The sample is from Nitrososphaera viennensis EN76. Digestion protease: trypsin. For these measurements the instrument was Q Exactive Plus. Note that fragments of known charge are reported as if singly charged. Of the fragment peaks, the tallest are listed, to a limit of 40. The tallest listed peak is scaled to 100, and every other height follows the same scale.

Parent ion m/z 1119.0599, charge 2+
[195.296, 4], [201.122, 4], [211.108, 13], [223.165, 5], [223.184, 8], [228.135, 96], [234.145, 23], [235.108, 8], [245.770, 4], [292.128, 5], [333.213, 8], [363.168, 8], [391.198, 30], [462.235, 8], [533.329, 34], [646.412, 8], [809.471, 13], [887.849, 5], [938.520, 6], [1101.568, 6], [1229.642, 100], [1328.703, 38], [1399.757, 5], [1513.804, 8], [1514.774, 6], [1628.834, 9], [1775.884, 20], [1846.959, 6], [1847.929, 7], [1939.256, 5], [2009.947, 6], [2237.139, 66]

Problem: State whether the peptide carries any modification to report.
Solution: No, there is none to report.

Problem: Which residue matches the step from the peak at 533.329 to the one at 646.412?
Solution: Observed 113.083, residue mass 113.084, matched to leucine or isoleucine (L/I).

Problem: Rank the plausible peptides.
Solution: VQYAFDNAVGAYEYISLVSK (near certain, 99%)

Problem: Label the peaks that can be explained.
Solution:
201.122: internal-IS
211.108: b2-NH3
228.135: b2
234.145: y2
235.108: internal-YA
292.128: internal-QY
333.213: y3
363.168: internal-QYA
391.198: b3
462.235: b4
533.329: y5
646.412: y6
809.471: y7
938.520: y8
1229.642: y11
1328.703: y12
1399.757: y13
1513.804: y14
1775.884: y16

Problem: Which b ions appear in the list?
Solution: b2, b3 and b4.

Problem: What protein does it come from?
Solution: Serine hydroxymethyltransferase (glyA, A0A060HMT8), residues 439 to 458.

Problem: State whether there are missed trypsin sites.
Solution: It has none.

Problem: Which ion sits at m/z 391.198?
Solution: The ion observed at m/z 391.198 is b3. It represents the first 3 residues (VQY), charge 1+.